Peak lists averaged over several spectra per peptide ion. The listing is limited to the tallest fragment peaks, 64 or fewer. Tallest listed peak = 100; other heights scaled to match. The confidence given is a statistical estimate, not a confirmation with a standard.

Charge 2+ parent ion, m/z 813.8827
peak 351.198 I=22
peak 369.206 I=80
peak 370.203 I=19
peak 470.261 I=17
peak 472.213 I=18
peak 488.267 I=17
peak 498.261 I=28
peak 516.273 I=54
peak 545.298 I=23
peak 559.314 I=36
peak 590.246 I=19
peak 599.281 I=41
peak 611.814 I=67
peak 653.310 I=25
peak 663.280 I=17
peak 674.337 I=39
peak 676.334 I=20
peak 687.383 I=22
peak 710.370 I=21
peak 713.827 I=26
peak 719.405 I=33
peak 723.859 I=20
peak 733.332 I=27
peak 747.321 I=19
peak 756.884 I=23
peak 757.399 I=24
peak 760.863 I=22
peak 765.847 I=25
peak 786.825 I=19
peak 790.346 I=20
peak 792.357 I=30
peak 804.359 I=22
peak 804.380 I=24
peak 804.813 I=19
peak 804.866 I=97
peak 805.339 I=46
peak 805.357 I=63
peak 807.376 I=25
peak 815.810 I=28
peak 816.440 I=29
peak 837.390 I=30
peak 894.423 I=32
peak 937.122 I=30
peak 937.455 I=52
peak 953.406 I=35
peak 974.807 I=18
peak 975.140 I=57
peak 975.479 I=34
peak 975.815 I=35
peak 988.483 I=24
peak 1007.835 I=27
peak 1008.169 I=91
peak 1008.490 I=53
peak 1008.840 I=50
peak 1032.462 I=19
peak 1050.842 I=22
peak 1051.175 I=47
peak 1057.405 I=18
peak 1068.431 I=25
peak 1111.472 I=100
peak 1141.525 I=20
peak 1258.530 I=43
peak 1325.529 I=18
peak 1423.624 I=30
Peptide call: PGLTFGC[Carbamidomethyl]GYDQQVGK
Probability: 0.99
Modifications: carbamidomethylation on C7 | Chemical formula: C71H107N19O23S | Backbone bonds with an ion: 7 of 14 | Order not fixed by the main ion series: P1-T4, G6-C7, Q11-V13, G14-K15
Identified fragments:
m/z 559.314: y5+
m/z 674.337: y6+ +D
m/z 837.390: y7+ +Y
m/z 894.423: y8+ +G
m/z 1111.472: y10+ +GC[Carbamidomethyl]
m/z 1258.530: y11+ +F
m/z 369.206: b4+
m/z 516.273: b5+ +F
m/z 733.332: b7+ +GC[Carbamidomethyl]
m/z 790.346: b8+ +G
m/z 953.406: b9+ +Y
m/z 1068.431: b10+ +D
m/z 1423.624: b13+ +QQV
m/z 351.198: b4-H2O+
m/z 498.261: b5-H2O+
m/z 804.866: parent-H2O++
m/z 805.357: parent-NH3++
m/z 370.203: b4+ M+1

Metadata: Sample origin: Zea mays. Acquired with CID fragmentation.